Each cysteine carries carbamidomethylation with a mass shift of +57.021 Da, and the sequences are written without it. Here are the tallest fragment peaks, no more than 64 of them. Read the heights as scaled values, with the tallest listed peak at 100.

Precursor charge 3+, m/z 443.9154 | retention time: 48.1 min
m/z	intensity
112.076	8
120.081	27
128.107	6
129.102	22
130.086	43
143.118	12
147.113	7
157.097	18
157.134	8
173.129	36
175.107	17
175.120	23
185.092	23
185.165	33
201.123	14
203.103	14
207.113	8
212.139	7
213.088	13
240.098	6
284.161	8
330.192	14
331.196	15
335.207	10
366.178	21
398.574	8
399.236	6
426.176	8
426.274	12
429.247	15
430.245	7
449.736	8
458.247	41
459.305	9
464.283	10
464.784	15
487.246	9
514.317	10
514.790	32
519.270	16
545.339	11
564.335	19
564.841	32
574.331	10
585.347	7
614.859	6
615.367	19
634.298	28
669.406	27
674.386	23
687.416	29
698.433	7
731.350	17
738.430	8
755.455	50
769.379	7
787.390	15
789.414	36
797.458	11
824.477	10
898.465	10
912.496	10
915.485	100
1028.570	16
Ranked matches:
* TTVICGLRPGQK, high
Modified residues: only the fixed ones
Matched intensity: 39%
Protein: Uncharacterized glycosyl hydrolase Rv3401 (Rv3401, P9WN13)
Neutral mass: 1328.724 Da
Residues whose order the peaks leave open: P9-Q11
Annotated peaks: 129.102 y1-H2O, 130.086 y1-NH3, 147.113 y1, 175.107 a2, 185.092 b2-H2O, 203.103 b2, 284.161 b3-H2O, 429.247 y4, 449.736 y8-NH3++, 458.247 y8++, 487.246 int. CGLR, 514.790 y9++, 585.347 y5, 698.433 y6, 738.430 y7-NH3, 755.455 y7, 898.465 y8-NH3, 915.485 y8, 1028.570 y9

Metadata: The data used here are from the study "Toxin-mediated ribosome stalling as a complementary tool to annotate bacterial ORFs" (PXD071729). This one is from Mycobacterium tuberculosis H37Rv. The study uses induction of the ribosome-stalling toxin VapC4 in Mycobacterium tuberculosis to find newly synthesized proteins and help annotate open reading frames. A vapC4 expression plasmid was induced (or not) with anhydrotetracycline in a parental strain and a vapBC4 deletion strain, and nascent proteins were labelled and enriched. Digest: trypsin. Run on Orbitrap Eclipse.